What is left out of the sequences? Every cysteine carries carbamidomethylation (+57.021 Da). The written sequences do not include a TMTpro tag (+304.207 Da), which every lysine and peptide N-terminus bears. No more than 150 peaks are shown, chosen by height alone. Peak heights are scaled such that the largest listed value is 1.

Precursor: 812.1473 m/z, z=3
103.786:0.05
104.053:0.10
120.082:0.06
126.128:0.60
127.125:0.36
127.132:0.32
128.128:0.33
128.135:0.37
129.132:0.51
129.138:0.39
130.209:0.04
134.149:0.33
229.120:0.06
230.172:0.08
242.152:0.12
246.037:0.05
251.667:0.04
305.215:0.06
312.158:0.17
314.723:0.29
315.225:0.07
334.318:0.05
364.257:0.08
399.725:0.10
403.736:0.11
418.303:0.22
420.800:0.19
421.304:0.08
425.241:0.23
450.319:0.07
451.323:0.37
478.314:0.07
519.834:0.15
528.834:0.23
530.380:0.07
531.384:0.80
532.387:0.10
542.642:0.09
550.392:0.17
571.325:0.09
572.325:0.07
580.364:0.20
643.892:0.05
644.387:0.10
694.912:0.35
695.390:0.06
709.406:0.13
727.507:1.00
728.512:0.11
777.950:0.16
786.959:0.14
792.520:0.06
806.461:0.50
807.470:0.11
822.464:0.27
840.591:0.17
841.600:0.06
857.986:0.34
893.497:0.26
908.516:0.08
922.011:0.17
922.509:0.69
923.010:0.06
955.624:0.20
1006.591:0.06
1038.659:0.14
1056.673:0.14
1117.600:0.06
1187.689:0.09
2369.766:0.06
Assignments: 451.323 (y1 +K), 580.364 (y2 +E), 709.406 (y3 +E), 806.461 (y4 +P), 403.736 (y4++), 893.497 (y5 +S), 1006.591 (y6 +L), 418.303 (b1 +L), 531.384 (b2 +L), 727.507 (b4 +PV), 840.591 (b5 +I), 955.624 (b6 +D), 1056.673 (b7 +T), 1187.689 (b8 +M), 1117.600 (y7-NH3), 1038.659 (b7-H2O), 229.120 (int. ID), 242.152 (int. LQ), 425.241 (int. PVID), 104.053 (immonium M), 305.215 (whole tag), 126.128 (reporter), 127.125 (reporter), 127.132 (reporter), 128.128 (reporter), 128.135 (reporter), 129.132 (reporter), 129.138 (reporter), 134.149 (reporter), 532.387 (b2 iso1), 728.512 (b4 iso1), 807.470 (y4 iso1), 841.600 (b5 iso1)
What it could be:
1. LLPVIDTMLQLSPEEK: 0.99
Calculated mass: 2433.4050 Da | Explained intensity: 64% | Bonds covered: 13 of 15 | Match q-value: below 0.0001 | Protein: GRIP and coiled-coil domain-containing protein 2 (Gcc2, Q8CHG3) | Precursor neutral mass: 2433.420 Da

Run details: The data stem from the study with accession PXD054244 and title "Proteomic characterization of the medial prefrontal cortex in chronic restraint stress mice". Sample source (organism): Mus musculus. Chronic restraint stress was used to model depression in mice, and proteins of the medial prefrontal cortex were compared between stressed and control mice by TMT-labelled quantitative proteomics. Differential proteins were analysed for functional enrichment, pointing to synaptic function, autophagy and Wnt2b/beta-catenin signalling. Conditions of this sample: material: medial prefrontal cortex. The proteins were cleaved with trypsin. Tandem mass spectra were obtained on Orbitrap Fusion Lumos.